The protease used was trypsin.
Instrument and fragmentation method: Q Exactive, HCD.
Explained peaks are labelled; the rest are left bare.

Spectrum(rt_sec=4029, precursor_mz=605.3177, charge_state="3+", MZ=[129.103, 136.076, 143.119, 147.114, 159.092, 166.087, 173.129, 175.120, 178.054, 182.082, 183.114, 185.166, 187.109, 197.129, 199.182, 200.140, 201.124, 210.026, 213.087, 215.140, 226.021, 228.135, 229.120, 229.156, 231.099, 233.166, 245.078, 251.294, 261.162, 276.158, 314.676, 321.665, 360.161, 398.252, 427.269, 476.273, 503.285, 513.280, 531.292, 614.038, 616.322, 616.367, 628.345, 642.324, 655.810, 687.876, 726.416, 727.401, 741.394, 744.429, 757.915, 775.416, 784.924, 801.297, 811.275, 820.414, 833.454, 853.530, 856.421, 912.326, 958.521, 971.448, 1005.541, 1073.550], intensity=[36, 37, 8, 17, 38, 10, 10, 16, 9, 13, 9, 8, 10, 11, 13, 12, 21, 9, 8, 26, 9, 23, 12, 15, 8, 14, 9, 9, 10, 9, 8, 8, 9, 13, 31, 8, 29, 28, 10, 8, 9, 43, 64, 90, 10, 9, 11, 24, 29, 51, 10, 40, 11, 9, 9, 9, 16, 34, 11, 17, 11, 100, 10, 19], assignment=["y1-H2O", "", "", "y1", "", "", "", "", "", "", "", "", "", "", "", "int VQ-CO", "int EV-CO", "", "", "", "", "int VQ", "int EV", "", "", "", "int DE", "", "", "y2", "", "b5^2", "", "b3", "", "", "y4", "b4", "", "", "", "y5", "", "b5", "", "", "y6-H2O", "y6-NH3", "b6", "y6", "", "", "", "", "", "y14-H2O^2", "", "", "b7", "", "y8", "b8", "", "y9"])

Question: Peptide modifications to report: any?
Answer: Modifications to report: none.

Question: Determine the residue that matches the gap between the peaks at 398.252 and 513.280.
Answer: The gap amounts to 115.028; the matching residue is aspartate (D) at residue mass 115.027.

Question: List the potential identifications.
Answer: RLQDEVDDVQLNLEK, probability 0.99